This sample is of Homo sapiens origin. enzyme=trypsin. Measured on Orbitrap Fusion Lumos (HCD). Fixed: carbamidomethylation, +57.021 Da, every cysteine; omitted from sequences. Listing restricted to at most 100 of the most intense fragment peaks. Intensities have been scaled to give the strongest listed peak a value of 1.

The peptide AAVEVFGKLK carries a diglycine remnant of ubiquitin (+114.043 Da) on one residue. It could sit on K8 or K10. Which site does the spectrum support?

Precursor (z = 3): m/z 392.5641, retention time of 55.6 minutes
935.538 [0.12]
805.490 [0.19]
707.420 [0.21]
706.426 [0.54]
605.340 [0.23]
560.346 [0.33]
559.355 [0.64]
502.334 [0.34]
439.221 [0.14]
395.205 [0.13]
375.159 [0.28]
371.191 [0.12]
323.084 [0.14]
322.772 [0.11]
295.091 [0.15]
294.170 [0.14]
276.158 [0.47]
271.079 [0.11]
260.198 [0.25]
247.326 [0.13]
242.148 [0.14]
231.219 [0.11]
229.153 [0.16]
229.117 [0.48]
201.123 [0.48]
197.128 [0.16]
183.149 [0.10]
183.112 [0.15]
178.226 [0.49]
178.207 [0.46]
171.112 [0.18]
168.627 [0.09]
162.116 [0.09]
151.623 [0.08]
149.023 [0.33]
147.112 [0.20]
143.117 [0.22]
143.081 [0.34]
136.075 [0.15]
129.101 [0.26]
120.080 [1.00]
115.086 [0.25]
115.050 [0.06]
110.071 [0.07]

For y1 at 147.112 and y2 at 260.198, K8 gives a match and placement on K10 gives none. The modified site is K8, giving AAVEVFGK(+114.04)LK.

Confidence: secure, 99%
Annotated peaks:
m/z 115.09: a2
m/z 120.08: F immonium
m/z 129.10: y1-H2O
m/z 143.08: b2
m/z 147.11: y1
m/z 242.15: b3
m/z 260.20: y2
m/z 371.19: b4
m/z 502.33: y3
m/z 559.36: y4
m/z 706.43: y5
m/z 805.49: y6